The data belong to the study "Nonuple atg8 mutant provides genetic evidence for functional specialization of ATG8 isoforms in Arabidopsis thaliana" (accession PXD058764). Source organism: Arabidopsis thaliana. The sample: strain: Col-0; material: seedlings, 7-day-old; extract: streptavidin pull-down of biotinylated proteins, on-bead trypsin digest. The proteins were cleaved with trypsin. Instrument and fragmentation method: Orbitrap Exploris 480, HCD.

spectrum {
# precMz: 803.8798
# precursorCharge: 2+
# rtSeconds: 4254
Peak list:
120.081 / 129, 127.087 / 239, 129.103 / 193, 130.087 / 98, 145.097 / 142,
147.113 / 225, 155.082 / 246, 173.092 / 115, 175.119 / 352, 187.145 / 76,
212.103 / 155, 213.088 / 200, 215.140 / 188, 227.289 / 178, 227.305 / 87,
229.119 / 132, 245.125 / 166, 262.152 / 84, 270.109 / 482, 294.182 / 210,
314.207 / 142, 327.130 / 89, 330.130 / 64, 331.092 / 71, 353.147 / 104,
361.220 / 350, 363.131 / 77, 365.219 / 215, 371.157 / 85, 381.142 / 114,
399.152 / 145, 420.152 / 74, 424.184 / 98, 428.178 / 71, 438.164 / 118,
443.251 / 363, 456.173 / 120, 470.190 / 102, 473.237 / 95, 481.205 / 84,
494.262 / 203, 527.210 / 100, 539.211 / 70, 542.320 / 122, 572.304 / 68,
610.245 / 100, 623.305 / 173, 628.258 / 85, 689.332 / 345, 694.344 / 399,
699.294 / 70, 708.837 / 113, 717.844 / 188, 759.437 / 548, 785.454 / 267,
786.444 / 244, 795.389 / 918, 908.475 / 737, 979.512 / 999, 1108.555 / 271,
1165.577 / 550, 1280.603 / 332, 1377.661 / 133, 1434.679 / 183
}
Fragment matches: [(147.113, "y1 +K"), (294.182, "y2 +F"), (365.219, "y3 +A"), (494.262, "y4 +E"), (623.305, "y5 +E"), (694.344, "y6 +A"), (795.389, "y7 +T"), (908.475, "y8 +L"), (979.512, "y9 +A"), (1108.555, "y10 +E"), (1165.577, "y11 +G"), (1280.603, "y12 +N(+0.98)"), (1377.661, "y13 +P"), (689.332, "y13^2"), (1434.679, "y14 +G"), (717.844, "y14^2"), (173.092, "b2 +AT"), (628.258, "b7"), (699.294, "b8 +A"), (129.103, "y1-H2O"), (130.087, "y1-NH3"), (708.837, "y14-H2O^2"), (155.082, "b2-H2O"), (212.103, "b3-H2O"), (424.184, "b5-H2O"), (481.205, "b6-H2O"), (610.245, "b7-H2O"), (145.097, "a2"), (187.145, "int. LT-CO"), (213.088, "int. PN(+0.98)"), (215.140, "int. LT"), (270.109, "int. GPN(+0.98)"), (327.130, "int. GPN(+0.98)G"), (330.130, "int. AEE"), (371.157, "int. TGPN(+0.98)"), (399.152, "int. PN(+0.98)GE"), (470.190, "int. PN(+0.98)GEA"), (120.081, "immonium F")]
Sequences that fit:
- ATGPN(+0.98)GEALTAEEAFK [high, 99%]
Elemental formula: C69H107N17O27; Precursor error: -4.5 ppm; Explained intensity: 68%; Bond coverage: 14 of 15; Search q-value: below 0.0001; Source protein: Phenylalanine ammonia-lyase 1 (PAL1, P35510); Location: 233-248; Order taken from the database: A1-T2